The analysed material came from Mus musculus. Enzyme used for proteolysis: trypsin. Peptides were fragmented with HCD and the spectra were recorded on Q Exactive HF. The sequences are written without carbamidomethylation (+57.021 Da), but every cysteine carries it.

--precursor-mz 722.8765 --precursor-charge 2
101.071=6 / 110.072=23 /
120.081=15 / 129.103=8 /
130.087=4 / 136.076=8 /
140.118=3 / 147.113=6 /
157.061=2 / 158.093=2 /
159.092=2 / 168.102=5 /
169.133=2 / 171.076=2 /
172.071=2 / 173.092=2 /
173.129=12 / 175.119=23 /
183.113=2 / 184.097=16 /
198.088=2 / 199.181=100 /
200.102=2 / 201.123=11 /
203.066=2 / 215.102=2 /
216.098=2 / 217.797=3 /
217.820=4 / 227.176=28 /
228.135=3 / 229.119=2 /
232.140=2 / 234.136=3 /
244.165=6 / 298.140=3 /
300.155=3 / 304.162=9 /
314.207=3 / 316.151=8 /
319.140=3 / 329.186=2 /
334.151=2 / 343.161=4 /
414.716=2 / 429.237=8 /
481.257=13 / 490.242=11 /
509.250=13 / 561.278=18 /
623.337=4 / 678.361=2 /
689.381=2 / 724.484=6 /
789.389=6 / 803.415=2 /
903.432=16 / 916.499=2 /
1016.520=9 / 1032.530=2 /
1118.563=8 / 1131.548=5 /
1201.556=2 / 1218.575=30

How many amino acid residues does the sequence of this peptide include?
11 residues long.

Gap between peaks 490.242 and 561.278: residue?
The spacing comes out at 71.036. That corresponds to alanine (A), residue mass 71.037.

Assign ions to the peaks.
175.119 [y1+]; 304.162 [y2+]; 490.242 [y3+]; 561.278 [y4+]; 789.389 [y5+]; 903.432 [y6+]; 1016.520 [y7+]; 1131.548 [y8+]; 1218.575 [y9+]; 227.176 [b2+]; 314.207 [b3+]; 429.237 [b4+]; 158.093 [y1-NH3+]; 1201.556 [y9-NH3+]; 199.181 [a2+]; 173.129 [int. IS-CO]; 183.113 [int. IS-H2O]; 201.123 [int. IS]; 203.066 [int. SD]; 228.135 [int. IN]; 229.119 [int. DI]; 298.140 [int. ISD-H2O]; 300.155 [int. K(succ)A]; 316.151 [int. ISD]; 343.161 [int. NK(succ)]; 159.092 [Imm-W]

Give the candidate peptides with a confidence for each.
LISDINK(succ)AWER (confidence 99%)